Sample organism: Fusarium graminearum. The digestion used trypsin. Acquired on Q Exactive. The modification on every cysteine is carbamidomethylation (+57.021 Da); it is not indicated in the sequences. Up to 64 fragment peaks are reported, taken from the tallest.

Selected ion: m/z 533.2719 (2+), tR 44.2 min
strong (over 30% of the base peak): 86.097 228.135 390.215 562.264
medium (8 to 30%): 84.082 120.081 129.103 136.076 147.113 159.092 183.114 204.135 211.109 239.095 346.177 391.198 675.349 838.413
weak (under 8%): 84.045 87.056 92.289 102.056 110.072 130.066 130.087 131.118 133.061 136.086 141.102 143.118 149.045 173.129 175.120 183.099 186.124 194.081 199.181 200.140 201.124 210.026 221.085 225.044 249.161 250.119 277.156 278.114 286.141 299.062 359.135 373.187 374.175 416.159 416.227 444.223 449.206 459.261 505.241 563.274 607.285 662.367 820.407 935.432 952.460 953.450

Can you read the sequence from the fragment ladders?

The precursor at m/z 533.2719, charge 2+, has a neutral mass of 1064.529 Da.

With water plus a proton (19.018) as the starting point, the y ladder from the C-terminus reads:
y1 147.113: +128.095 = K
y2 204.135: +57.022 = G
y3 390.215: +186.080 = W
y4 505.241: +115.026 = D
y5 562.264: +57.023 = G
y6 675.349: +113.085 = L/I
y7 838.413: +163.064 = Y
y8 952.460: +114.047 = N
Gap from the last y ion to MH+: 113.08 = L/I

b ladder (N-terminus first), start = proton (1.007):
b2 228.135: +227.128 = a mass that would fit A + R, or L/I + N, or Q + V
b3 391.198: +163.063 = Y

Assigned peptide LNYLGDWGK, theoretical mass 1064.529 Da. Telling L from I takes more than these masses.

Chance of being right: 0.99
Matched peaks: 86.10 (immonium L/I); 228.14 (b2); 562.26 (y5); 390.22 (y3); 838.41 (y7); 136.08 (immonium Y); 675.35 (y6); 204.14 (y2); 211.11 (b2-NH3); 159.09 (immonium W); 129.10 (y1-H2O); 84.08 (immonium K-NH3); 147.11 (y1); 391.20 (b3); 952.46 (y8); 200.14 (a2); 505.24 (y4); 249.16 (YL-CO internal); 250.12 (NY-CO internal); 186.12 (y2-H2O); 130.09 (y1-NH3); 278.11 (NY internal); 449.21 (YLGD internal); 373.19 (b3-H2O); 277.16 (YL internal); 87.06 (immonium N); 286.14 (LGD internal); 935.43 (y8-NH3); 416.16 (GDWG internal); 820.41 (y7-H2O); 359.14 (GDW internal); 374.18 (b3-NH3)